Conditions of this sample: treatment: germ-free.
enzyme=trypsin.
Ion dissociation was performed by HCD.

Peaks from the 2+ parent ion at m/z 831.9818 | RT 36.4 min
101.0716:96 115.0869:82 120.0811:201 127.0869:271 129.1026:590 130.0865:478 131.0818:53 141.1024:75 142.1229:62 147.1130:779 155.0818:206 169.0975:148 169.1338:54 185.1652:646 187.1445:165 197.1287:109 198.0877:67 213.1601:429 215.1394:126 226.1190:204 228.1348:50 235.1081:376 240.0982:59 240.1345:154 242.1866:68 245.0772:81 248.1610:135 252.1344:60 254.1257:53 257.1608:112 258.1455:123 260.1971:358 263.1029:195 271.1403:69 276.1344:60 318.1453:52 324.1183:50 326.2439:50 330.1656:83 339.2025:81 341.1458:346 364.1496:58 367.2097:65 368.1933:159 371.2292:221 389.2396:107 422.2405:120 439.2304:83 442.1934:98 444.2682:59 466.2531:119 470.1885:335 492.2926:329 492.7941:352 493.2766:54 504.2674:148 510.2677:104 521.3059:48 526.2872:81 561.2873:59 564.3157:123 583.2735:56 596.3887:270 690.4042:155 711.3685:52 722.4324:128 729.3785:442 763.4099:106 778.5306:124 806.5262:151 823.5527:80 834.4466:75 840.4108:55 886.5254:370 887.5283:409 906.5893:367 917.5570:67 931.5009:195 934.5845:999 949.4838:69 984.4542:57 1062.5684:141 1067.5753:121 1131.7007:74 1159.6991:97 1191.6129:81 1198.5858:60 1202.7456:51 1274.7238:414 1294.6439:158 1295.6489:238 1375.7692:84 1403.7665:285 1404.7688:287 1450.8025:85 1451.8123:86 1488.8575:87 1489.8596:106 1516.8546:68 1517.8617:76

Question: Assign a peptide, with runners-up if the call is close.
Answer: VILNRPLQPQDELK [99%]

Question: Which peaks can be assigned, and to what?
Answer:
Imm-Q: 101.0716
y1-H2O: 129.1026
y1-NH3: 130.0865
y1: 147.1130
a2: 185.1652
b2: 213.1601
y2-H2O: 242.1866
y2: 260.1971
b3: 326.2439
int PLQ: 339.2025
int PQD: 341.1458
y3-H2O: 371.2292
y3: 389.2396
int PQDE: 470.1885
y4: 504.2674
int PLQPQ: 564.3157
int PQDEL: 583.2735
b5: 596.3887
y6-H2O: 711.3685
y6: 729.3785
a7: 778.5306
b7: 806.5262
y7-NH3: 840.4108
a8: 906.5893
b8-NH3: 917.5570
b8: 934.5845
y9: 1067.5753
a10: 1131.7007
b10: 1159.6991
b11: 1274.7238
a12: 1375.7692
b12: 1403.7665
b12 13C: 1404.7688
y12: 1450.8025
y12 13C: 1451.8123
a13: 1488.8575
a13 13C: 1489.8596
b13: 1516.8546
b13 13C: 1517.8617

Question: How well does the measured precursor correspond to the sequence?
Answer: The error is +1.6 ppm, given a calculated m/z of 831.9805.

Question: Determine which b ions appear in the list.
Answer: b2, b3, b5, b7, b8, b10, b11, b12 and b13.

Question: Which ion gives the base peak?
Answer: What appears at m/z 934.5845 is b8, namely the first 8 residues (VILNRPLQ), charge 1+.